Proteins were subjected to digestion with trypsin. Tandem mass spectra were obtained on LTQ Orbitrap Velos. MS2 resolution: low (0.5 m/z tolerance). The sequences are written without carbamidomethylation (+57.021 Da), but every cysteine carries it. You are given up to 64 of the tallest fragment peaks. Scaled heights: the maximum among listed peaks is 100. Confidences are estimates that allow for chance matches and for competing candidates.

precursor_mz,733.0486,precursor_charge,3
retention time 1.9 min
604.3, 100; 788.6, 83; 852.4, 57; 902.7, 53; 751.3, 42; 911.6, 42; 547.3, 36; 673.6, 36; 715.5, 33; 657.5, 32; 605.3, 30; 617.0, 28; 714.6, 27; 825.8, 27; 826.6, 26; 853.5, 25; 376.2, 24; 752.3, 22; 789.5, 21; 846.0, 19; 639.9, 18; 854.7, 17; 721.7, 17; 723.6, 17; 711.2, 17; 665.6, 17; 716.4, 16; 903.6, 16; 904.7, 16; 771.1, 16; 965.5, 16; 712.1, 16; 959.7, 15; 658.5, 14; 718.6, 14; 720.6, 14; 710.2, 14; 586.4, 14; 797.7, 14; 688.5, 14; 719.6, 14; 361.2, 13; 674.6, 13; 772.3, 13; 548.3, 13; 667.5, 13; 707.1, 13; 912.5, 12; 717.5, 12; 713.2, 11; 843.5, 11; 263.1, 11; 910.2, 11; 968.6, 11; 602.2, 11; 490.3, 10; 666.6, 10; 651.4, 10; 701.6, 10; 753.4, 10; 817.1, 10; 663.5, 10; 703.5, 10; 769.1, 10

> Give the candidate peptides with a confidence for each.
YVLPLASVNQFLTFGGEWR
P(correct): 0.99
Not ruled out: nothing close

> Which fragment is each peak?
604.3	y5
788.6	b14-H2O^2
852.4	y7
751.3	y6
911.6	y16^2
547.3	y4
673.6	b12^2
657.5	b6
605.3	y5 M+1
617.0	b11^2
853.5	y7 M+1
376.2	b3
752.3	y6 M+1
771.1	y13^2
965.5	y8
658.5	b6 M+1
586.4	b5
361.2	y2
548.3	y4 M+1
843.5	b8
263.1	b2
490.3	y3

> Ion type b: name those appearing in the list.
b2, b3, b5, b6, b8, b11 and b12.

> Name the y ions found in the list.
y2, y3, y4, y5, y6, y7, y8, y13 and y16.

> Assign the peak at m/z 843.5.
Identity of m/z 843.5: b8 - the first 8 residues (YVLPLASV), charge 1+.

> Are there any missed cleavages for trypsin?
No.